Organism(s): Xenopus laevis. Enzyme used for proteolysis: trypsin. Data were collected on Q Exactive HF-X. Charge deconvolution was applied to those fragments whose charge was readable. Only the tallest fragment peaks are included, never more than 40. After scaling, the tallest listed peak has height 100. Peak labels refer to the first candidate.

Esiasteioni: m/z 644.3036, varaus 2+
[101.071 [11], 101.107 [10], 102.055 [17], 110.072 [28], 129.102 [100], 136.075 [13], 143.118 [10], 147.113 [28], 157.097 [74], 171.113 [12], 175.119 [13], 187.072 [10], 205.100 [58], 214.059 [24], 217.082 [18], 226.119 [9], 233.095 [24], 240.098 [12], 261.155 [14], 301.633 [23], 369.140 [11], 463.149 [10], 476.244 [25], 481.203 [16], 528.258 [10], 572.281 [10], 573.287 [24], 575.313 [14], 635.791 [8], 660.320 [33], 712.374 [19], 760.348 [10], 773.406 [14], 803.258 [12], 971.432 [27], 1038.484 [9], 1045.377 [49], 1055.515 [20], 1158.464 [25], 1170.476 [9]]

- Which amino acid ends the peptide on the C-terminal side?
  That is lysine (K).

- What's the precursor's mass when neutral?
  Using (m/z − 1.00728) × 2, the mass is 1286.593 Da.

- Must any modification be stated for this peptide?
  No, none.

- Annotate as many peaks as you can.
  147.113 y1 +K
261.155 y2 +N
476.244 y4 +TN
575.313 y5 +V
712.374 y6 +H
1055.515 y9 +DDL
528.258 y9++
233.095 b2 +TM
463.149 b4 +DD
129.102 y1-H2O
1038.484 y9-NH3
205.100 a2
635.791 precursor-NH3++
481.203 internal-DDLH
101.107 Imm-K
110.072 Imm-H

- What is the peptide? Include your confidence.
  TMDDLHVTNNK
Estimated probability: 0.99

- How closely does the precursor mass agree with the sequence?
  From the calculated m/z, 644.3035, an error of +0.1 ppm follows.